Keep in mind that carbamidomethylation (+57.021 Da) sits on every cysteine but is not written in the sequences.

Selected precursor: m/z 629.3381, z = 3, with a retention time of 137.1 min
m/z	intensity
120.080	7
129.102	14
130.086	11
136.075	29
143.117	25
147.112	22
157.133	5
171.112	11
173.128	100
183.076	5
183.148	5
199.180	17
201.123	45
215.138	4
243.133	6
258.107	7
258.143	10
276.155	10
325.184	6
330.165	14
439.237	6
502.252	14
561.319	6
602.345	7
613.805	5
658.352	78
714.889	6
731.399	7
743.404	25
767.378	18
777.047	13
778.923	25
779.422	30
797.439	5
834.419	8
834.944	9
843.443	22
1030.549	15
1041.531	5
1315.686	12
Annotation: [(147.112, "y1 +K"), (276.155, "y2 +E"), (502.252, "y4 +PE"), (1315.686, "y11"), (658.352, "y11^2"), (714.889, "y12^2 +L"), (743.404, "y13^2 +G"), (778.923, "y14^2 +A"), (843.443, "y15^2 +E"), (201.123, "b2 +SL"), (330.165, "b3 +E"), (129.102, "y1-H2O"), (130.086, "y1-NH3"), (258.143, "y2-H2O"), (602.345, "b12-H2O^2"), (173.128, "a2"), (143.117, "internal-GL-CO"), (171.112, "internal-GL"), (215.138, "internal-LE-CO"), (243.133, "internal-LE"), (258.107, "internal-EAG"), (136.075, "imm(Y)"), (779.422, "y14^2 iso1")]
Best hit: SLEAGLPLQVRGYPEEK, probability 99%
Mods: none; Precursor error: -1.1 ppm; Protein's organism: Homo sapiens; Observed mass: 1884.992 Da

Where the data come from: Sampled organism(s): Homo sapiens. Sample details: material: colorectal tissue, microdissected cells (FFPE); clinical group: normal mucosa. The method of fragmentation was HCD.